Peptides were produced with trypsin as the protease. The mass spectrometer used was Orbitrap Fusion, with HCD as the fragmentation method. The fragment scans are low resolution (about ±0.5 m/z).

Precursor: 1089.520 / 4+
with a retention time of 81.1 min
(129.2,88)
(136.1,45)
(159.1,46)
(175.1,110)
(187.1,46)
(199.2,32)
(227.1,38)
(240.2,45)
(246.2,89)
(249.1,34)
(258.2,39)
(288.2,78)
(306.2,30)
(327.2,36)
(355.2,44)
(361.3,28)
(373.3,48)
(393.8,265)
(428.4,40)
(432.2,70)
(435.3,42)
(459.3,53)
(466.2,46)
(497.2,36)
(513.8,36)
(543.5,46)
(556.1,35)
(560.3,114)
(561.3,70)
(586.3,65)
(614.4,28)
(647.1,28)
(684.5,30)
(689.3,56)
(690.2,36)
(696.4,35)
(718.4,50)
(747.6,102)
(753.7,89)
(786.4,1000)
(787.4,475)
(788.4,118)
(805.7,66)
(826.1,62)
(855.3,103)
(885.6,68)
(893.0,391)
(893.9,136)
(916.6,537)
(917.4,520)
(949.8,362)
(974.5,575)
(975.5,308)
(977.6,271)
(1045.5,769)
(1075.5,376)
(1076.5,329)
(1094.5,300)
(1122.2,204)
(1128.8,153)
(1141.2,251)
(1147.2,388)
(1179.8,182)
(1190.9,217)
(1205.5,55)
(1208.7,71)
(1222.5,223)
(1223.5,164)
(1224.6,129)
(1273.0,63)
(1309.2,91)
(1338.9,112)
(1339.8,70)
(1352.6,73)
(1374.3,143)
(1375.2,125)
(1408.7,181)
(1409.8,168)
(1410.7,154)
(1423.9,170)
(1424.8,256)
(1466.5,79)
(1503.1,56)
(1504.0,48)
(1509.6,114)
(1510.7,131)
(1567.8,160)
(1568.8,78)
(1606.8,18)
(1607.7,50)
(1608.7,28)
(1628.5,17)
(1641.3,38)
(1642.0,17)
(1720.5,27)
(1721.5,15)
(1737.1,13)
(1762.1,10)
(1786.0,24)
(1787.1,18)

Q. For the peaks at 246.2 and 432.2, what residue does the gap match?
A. Difference 186.0, in line with tryptophan (W) (residue mass 186.1).

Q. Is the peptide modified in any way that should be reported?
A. Negative.

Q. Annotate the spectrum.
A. 159.1 imm(W); 175.1 y1; 240.2 b2-H2O; 246.2 y2; 258.2 b2; 393.8 y6²⁺; 432.2 y3; 459.3 y7²⁺; 560.3 y4; 689.3 y5; 747.6 b13²⁺; 753.7 b19³⁺; 786.4 y6; 787.4 y6 iso1; 885.6 b15²⁺; 893.0 b23³⁺; 916.6 b24³⁺; 949.8 b25³⁺; 974.5 y8; 975.5 y8 iso1; 1045.5 b28³⁺; 1075.5 y9; 1094.5 b29³⁺; 1147.2 b31³⁺; 1222.5 y10; 1223.5 y10 iso1; 1338.9 b23²⁺; 1374.3 b24²⁺; 1408.7 y12; 1409.8 y12 iso1; 1423.9 b25²⁺; 1509.6 y13; 1510.7 y13 iso1; 1641.3 b29²⁺

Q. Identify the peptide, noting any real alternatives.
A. KEKERPEISPPSDFEHTIHVGFDAVTGEFTGMPEQWAR 90%

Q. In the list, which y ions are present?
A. y1, y2, y3, y4, y5, y6, y7, y8, y9, y10, y12 and y13.

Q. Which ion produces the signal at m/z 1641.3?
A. The identity of the m/z 1641.3 peak is b29²⁺: the first 29 residues (KEKERPEISPPSDFEHTIHVGFDAVTGEF), charge 2+.

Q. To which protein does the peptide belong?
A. Serine/threonine-protein kinase PAK 2 (PAK2, Q13177), residues 67 to 104.